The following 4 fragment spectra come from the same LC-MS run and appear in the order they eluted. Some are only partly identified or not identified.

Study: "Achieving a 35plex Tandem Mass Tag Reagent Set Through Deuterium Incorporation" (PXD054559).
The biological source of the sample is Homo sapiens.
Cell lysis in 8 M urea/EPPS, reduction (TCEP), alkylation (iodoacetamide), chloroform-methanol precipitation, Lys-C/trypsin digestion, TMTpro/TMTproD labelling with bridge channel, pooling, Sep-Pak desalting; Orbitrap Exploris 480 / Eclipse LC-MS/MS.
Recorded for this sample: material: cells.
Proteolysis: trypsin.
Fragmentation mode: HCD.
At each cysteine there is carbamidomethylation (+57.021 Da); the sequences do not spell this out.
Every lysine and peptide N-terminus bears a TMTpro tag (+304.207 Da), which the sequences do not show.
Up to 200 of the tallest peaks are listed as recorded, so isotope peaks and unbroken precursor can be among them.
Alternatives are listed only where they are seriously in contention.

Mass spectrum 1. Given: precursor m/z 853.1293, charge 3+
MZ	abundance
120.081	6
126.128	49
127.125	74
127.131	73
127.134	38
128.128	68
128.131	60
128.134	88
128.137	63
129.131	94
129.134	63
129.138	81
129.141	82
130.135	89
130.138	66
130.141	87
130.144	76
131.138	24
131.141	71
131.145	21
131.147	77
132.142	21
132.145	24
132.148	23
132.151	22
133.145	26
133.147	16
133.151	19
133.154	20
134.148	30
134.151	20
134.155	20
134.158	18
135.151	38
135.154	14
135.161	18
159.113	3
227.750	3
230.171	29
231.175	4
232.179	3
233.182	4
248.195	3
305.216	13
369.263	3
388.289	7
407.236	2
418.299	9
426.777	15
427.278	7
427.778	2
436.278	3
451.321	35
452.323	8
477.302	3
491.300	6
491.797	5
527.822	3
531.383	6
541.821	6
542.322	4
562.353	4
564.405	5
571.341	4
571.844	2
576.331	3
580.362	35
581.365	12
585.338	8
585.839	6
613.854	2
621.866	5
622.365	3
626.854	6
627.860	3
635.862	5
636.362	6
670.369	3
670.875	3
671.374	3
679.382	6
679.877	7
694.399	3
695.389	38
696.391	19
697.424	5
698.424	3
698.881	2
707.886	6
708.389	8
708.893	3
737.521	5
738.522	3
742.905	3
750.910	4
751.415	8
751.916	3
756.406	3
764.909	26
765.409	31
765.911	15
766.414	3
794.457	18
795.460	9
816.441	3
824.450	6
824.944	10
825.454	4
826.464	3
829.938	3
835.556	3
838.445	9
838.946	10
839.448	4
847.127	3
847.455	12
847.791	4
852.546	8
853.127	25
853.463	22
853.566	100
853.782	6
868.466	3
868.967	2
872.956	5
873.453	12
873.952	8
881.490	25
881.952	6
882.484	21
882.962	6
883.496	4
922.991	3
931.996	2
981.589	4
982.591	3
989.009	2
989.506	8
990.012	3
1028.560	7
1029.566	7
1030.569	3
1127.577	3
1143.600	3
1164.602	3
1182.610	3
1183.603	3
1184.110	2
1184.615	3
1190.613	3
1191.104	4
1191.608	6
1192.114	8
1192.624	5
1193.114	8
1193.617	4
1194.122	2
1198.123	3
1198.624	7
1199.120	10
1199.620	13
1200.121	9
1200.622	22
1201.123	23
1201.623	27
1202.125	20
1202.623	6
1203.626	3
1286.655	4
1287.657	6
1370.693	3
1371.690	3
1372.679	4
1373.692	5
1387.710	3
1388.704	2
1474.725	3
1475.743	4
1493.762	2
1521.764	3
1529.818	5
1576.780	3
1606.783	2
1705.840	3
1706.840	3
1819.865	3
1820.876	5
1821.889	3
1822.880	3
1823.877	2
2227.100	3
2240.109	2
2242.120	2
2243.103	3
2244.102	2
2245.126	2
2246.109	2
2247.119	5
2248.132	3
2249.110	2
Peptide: KDETSTSGNFSVDEK selected as M+1, 99%
Formula: C91[13C]21H181N21[15N]6O39
Ion assignments: 129.131 -> reporter; 130.135 -> reporter; 128.134 -> reporter; 130.141 -> reporter; 129.141 -> reporter; 129.138 -> reporter; 131.147 -> reporter; 130.144 -> reporter; 127.125 -> reporter; 127.131 -> reporter; 131.141 -> reporter; 128.128 -> reporter; 130.138 -> reporter; 129.134 -> reporter; 128.137 -> reporter; 128.131 -> reporter; 126.128 -> reporter; 127.134 -> reporter; 695.389 -> y3; 135.151 -> reporter; 451.321 -> y1; 580.362 -> y2; 765.409 -> b9++ M+1; 134.148 -> reporter; 764.909 -> b9++; 133.145 -> reporter; 881.490 -> y5; 131.138 -> reporter; 132.145 -> reporter; 132.148 -> reporter; 132.151 -> reporter; 131.145 -> reporter; 132.142 -> reporter; 134.151 -> reporter; 134.155 -> reporter; 133.154 -> reporter; 696.391 -> y3 M+1; 133.151 -> reporter; 794.457 -> y4; 134.158 -> reporter; 135.161 -> reporter; 133.147 -> reporter; 426.777 -> b2++; 765.911 -> b9++ M+2; 135.154 -> reporter; 305.216 -> whole tag; 581.365 -> y2 M+1; 873.453 -> b11-NH3++; 847.455 -> precursor-NH3+++ M+1; 838.946 -> b10++ M+1; 795.460 -> y4 M+1; 838.445 -> b10++; 452.323 -> y1 M+1; 873.952 -> b11-NH3++ M+1; 585.338 -> b5++; 708.389 -> b8++ M+1; 989.506 -> b13++ M+1; 1029.566 -> y6 M+1; 427.278 -> b2++ M+1; 1028.560 -> y6; 881.952 -> b11++; 120.081 -> imm(F); 585.839 -> b5++ M+1; 491.300 -> b3++; 541.821 -> b4++; 626.854 -> b6-H2O++; 679.382 -> b7++; 636.362 -> b6++ M+1; 1287.657 -> y9 M+1; 707.886 -> b8++; 635.862 -> b6++; 491.797 -> b3++ M+1; 872.956 -> b11-H2O++; 737.521 -> b1; 1820.876 -> y14 M+1; 542.322 -> b4++ M+1; 1286.655 -> y9; 839.448 -> b10++ M+2; 562.353 -> y2-H2O; 847.791 -> precursor-NH3+++ M+2; 981.589 -> b3; 1822.880 -> y14 M+3; 847.127 -> precursor-NH3+++; 990.012 -> b13++ M+2; 1182.610 -> y8-NH3; 922.991 -> b12-NH3++; 708.893 -> b8++ M+2; 1821.889 -> y14 M+2; 670.875 -> b7-H2O++ M+1; 756.406 -> b9-NH3++; 1030.569 -> y6 M+2; 766.414 -> b9++ M+3; 982.591 -> b3 M+1; 1387.710 -> y10; 1371.690 -> y10-NH3 M+1; 738.522 -> b1 M+1; 671.374 -> b7-H2O++ M+2; 829.938 -> b10-NH3++; 1370.693 -> y10-NH3; 1819.865 -> y14; 576.331 -> b5-H2O++; 369.263 -> b1++; 670.369 -> b7-H2O++; 1474.725 -> y11; 1388.704 -> y10 M+1; 989.009 -> b13++; 427.778 -> b2++ M+2; 698.881 -> b8-H2O++

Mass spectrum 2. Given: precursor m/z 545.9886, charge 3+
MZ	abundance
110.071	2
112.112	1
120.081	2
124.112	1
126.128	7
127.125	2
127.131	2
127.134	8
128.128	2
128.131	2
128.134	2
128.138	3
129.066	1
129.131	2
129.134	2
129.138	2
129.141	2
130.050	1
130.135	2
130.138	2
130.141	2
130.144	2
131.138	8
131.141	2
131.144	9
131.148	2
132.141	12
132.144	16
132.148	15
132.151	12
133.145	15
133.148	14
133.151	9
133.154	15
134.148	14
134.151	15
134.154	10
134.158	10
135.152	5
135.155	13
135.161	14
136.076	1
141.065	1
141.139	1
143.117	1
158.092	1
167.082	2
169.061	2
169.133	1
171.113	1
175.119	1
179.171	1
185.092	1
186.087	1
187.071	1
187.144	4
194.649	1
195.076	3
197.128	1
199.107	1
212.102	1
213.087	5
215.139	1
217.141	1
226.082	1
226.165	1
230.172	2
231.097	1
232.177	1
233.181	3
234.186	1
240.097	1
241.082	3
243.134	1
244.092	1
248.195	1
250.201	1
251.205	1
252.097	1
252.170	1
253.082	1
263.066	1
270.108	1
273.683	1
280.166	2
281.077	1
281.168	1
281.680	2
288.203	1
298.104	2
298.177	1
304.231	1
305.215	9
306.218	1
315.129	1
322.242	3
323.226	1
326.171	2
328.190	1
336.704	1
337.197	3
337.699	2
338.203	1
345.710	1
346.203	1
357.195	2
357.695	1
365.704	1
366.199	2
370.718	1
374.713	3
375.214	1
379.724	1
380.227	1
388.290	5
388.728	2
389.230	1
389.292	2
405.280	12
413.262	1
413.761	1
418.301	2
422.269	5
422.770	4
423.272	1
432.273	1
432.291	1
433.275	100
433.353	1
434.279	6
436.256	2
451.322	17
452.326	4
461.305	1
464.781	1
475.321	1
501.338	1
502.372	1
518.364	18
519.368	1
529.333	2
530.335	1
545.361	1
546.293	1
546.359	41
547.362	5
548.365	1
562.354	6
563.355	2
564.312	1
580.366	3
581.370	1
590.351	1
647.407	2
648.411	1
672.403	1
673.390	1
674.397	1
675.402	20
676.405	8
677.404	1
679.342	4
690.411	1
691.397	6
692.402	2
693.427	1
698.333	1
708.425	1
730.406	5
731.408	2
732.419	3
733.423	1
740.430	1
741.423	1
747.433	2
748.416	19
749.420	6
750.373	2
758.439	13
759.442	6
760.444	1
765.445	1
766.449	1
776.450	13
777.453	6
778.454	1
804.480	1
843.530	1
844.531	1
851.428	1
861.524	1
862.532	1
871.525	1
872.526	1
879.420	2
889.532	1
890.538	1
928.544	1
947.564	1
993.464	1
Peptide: QLETLGQE[Dehydrated]K, 40%; QLET[Dehydrated]LGQEK, 15%; other, 45%
The site of the modification is ambiguous.
Ion assignments under the best match: 433.275 -> b1; 675.402 -> b3; 518.364 -> a2; 451.322 -> y1; 132.144 -> reporter; 133.145 -> reporter; 133.154 -> reporter; 134.151 -> reporter; 132.148 -> reporter; 134.148 -> reporter; 133.148 -> reporter; 135.161 -> reporter; 776.450 -> b4; 135.155 -> reporter; 758.439 -> b4-H2O; 132.141 -> reporter; 405.280 -> a1; 132.151 -> reporter; 134.158 -> reporter; 134.154 -> reporter; 131.144 -> reporter; 305.215 -> whole tag; 133.151 -> reporter; 127.134 -> reporter; 676.405 -> b3 M+1; 131.138 -> reporter; 126.128 -> reporter; 759.442 -> b4-H2O M+1; 777.453 -> b4 M+1; 562.354 -> y2; 434.279 -> b1 M+1; 213.087 -> internal ET-H2O; 135.152 -> reporter; 730.406 -> y4-NH3; 187.144 -> internal TL-CO; 452.326 -> y1 M+1; 337.197 -> y3-NH3++; 128.138 -> reporter; 647.407 -> a3; 563.355 -> y2 M+1; 127.131 -> reporter; 130.141 -> reporter; 131.148 -> reporter; 130.144 -> reporter; 129.141 -> reporter; 130.135 -> reporter; 731.408 -> y4-NH3 M+1; 130.138 -> reporter; 129.131 -> reporter; 128.134 -> reporter; 131.141 -> reporter; 747.433 -> y4; 337.699 -> y3-NH3++ M+1; 529.333 -> b2-NH3; 281.680 -> y2++; 128.128 -> reporter; 129.134 -> reporter; 128.131 -> reporter; 129.138 -> reporter; 127.125 -> reporter; 673.390 -> y3-NH3; 889.532 -> b5; 186.087 -> internal GQ; 226.165 -> y1++; 215.139 -> internal TL; 365.704 -> y4-NH3++; 760.444 -> b4-H2O M+2; 336.704 -> y3-H2O++; 306.218 -> whole tag M+1; 648.411 -> a3 M+1; 674.397 -> y3-NH3 M+1; 871.525 -> b5-H2O; 872.526 -> b5-H2O M+1; 171.113 -> internal LG; 778.454 -> b4 M+2; 677.404 -> b3 M+2; 519.368 -> a2 M+1; 243.134 -> internal LE; 143.117 -> internal LG-CO; 928.544 -> b6-H2O; 197.128 -> internal TL-H2O; 890.538 -> b5 M+1; 345.710 -> y3++; 690.411 -> y3; 240.097 -> internal QE[Dehydrated]; 338.203 -> y3-NH3++ M+2; 530.335 -> b2-NH3 M+1; 672.403 -> y3-H2O; 231.097 -> internal ET; 158.092 -> internal GQ-CO; 212.102 -> internal QE[Dehydrated]-CO

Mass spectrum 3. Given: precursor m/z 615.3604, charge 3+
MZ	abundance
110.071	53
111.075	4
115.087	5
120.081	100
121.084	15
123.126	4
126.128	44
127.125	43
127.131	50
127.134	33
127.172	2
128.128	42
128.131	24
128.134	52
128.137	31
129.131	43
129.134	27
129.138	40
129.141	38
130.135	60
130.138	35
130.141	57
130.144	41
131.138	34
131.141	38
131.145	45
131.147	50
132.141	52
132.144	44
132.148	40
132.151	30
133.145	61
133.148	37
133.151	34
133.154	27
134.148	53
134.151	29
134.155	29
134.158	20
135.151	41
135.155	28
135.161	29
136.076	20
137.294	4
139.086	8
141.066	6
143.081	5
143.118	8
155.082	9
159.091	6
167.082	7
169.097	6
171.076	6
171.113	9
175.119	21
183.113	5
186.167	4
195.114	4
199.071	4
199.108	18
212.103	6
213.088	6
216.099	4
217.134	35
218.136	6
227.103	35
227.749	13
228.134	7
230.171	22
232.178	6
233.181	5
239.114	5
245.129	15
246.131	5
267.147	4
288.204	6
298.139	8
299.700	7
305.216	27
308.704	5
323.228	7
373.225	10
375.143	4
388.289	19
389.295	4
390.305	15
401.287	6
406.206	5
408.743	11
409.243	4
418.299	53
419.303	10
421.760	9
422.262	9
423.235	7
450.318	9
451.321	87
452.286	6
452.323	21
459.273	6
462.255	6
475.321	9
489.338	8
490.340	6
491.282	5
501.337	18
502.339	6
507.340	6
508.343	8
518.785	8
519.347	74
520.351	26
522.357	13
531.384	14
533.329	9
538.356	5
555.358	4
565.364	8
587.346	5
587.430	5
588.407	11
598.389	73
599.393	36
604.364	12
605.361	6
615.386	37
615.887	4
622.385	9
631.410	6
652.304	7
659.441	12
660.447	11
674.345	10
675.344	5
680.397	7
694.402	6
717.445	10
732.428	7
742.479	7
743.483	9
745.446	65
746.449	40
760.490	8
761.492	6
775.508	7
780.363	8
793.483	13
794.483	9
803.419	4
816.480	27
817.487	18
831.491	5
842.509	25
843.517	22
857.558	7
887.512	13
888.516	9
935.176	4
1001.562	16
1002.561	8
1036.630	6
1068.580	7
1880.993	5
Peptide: LTPEAANPFFK selected as M+1, 99%
Formula: C75[13C]14H137N15[15N]4O22
Ion assignments: 120.081 -> imm(F); 451.321 -> y1; 519.347 -> b2; 598.389 -> y2; 745.446 -> b4; 133.145 -> reporter; 130.135 -> reporter; 130.141 -> reporter; 418.299 -> b1; 134.148 -> reporter; 132.141 -> reporter; 128.134 -> reporter; 127.131 -> reporter; 131.147 -> reporter; 131.145 -> reporter; 126.128 -> reporter; 132.144 -> reporter; 127.125 -> reporter; 129.131 -> reporter; 128.128 -> reporter; 130.144 -> reporter; 135.151 -> reporter; 129.138 -> reporter; 746.449 -> b4 M+1; 132.148 -> reporter; 129.141 -> reporter; 131.141 -> reporter; 133.148 -> reporter; 599.393 -> y2 M+1; 217.134 -> internal PF-CO; 227.103 -> internal PE; 130.138 -> reporter; 131.138 -> reporter; 133.151 -> reporter; 127.134 -> reporter; 128.137 -> reporter; 132.151 -> reporter; 135.161 -> reporter; 134.151 -> reporter; 134.155 -> reporter; 135.155 -> reporter; 129.134 -> reporter; 816.480 -> b5; 133.154 -> reporter; 305.216 -> whole tag; 520.351 -> b2 M+1; 842.509 -> y4; 128.131 -> reporter; 843.517 -> y4 M+1; 452.323 -> y1 M+1; 134.158 -> reporter; 817.487 -> b5 M+1; 501.337 -> b2-H2O; 199.108 -> internal TP; 1001.562 -> b7; 121.084 -> imm(F) M+1; 245.129 -> internal PF; 390.305 -> a1; 887.512 -> b6; 588.407 -> a3; 717.445 -> a4; 419.303 -> b1 M+1; 171.113 -> internal TP-CO; 422.262 -> y4++ M+1; 421.760 -> y4++; 888.516 -> b6 M+1; 298.139 -> internal PEA; 1002.561 -> b7 M+1; 299.700 -> y2++; 212.103 -> internal NP; 218.136 -> internal PF-CO M+1; 502.339 -> b2-H2O M+1; 246.131 -> internal PF M+1; 115.087 -> internal AA-CO; 143.081 -> internal AA

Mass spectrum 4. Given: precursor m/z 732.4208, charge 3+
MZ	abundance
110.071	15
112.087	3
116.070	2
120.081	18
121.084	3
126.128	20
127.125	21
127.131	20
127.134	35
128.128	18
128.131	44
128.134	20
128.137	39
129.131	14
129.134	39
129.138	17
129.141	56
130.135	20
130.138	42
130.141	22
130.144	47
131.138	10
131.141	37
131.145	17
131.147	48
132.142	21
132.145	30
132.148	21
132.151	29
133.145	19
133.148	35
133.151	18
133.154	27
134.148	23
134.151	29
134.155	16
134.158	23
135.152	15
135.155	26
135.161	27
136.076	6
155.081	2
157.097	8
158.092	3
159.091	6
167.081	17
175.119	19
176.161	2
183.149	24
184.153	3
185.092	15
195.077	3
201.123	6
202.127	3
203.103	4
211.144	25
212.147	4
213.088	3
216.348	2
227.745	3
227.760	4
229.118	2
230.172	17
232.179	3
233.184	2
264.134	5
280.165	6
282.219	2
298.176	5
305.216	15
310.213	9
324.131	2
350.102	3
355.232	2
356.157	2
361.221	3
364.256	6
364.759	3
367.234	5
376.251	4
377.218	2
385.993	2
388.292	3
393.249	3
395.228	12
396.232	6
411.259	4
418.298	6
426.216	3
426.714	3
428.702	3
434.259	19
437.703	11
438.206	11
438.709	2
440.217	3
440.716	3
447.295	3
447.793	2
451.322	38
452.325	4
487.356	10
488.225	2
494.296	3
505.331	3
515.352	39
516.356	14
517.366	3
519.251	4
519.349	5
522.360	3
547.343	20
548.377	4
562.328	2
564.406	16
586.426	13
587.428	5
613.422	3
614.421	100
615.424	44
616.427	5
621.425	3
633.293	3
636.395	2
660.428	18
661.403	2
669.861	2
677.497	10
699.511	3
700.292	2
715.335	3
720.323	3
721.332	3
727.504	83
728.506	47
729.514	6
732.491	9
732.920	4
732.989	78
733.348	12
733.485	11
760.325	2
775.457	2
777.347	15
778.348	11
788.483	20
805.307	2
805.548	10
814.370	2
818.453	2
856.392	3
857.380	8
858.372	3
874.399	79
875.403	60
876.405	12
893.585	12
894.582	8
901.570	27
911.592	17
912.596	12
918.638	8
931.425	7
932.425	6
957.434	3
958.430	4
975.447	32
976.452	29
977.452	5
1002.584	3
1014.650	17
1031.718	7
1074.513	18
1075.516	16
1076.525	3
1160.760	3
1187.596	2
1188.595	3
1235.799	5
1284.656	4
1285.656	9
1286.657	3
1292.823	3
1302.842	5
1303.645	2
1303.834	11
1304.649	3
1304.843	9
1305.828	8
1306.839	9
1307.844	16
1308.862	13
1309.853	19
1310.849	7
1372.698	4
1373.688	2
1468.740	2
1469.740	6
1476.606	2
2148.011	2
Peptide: PLVLPSPLVTPGSNSQER, 99%
Formula: C91[13C]7H164N24[15N]2O30
Ion assignments: 614.421 -> b3; 727.504 -> b4; 874.399 -> y8; 875.403 -> y8 M+1; 129.141 -> reporter; 131.147 -> reporter; 130.144 -> reporter; 728.506 -> b4 M+1; 615.424 -> b3 M+1; 128.131 -> reporter; 130.138 -> reporter; 128.137 -> reporter; 129.134 -> reporter; 515.352 -> b2; 131.141 -> reporter; 127.134 -> reporter; 133.148 -> reporter; 975.447 -> y9; 132.145 -> reporter; 134.151 -> reporter; 132.151 -> reporter; 976.452 -> y9 M+1; 135.161 -> reporter; 133.154 -> reporter; 135.155 -> reporter; 211.144 -> internal LP; 183.149 -> internal LP-CO; 134.158 -> reporter; 134.148 -> reporter; 130.141 -> reporter; 132.142 -> reporter; 132.148 -> reporter; 127.125 -> reporter; 130.135 -> reporter; 127.131 -> reporter; 128.134 -> reporter; 126.128 -> reporter; 133.145 -> reporter; 175.119 -> y1; 1074.513 -> y10; 128.128 -> reporter; 133.151 -> reporter; 911.592 -> b6; 129.138 -> reporter; 167.081 -> internal PS-H2O; 131.145 -> reporter; 1075.516 -> y10 M+1; 134.155 -> reporter; 305.216 -> whole tag; 185.092 -> internal PS; 135.152 -> reporter; 777.347 -> y7; 129.131 -> reporter; 516.356 -> b2 M+1; 586.426 -> a3; 876.405 -> y8 M+2; 912.596 -> b6 M+1; 395.228 -> internal LPSP; 893.585 -> b6-H2O; 438.206 -> y8++ M+1; 437.703 -> y8++; 1303.834 -> b10-H2O; 778.348 -> y7 M+1; 131.138 -> reporter; 487.356 -> a2; 1304.843 -> b10-H2O M+1; 310.213 -> internal VLP; 157.097 -> internal PS-CO; 894.582 -> b6-H2O M+1; 857.380 -> y8-NH3; 729.514 -> b4 M+2; 201.123 -> internal VT; 396.232 -> internal LPSP M+1; 280.165 -> internal LPS-H2O; 977.452 -> y9 M+2; 587.428 -> a3 M+1; 298.176 -> internal LPS; 616.427 -> b3 M+2; 958.430 -> y9-NH3; 212.147 -> internal LP M+1; 519.251 -> y4; 1284.656 -> y12; 411.259 -> internal PLVT; 1076.525 -> y10 M+2; 428.702 -> y8-H2O++; 856.392 -> y8-H2O; 494.296 -> internal PSPLV; 720.323 -> y6; 957.434 -> y9-H2O; 158.092 -> y1-NH3; 633.293 -> y5; 699.511 -> a4; 1188.595 -> y11 M+1; 112.087 -> imm(R-NH3); 184.153 -> internal LP-CO M+1; 1187.596 -> y11; 155.081 -> internal PG; 760.325 -> y7-NH3; 1468.740 -> y14; 488.225 -> y9++; 438.709 -> y8++ M+2; 356.157 -> internal PGSN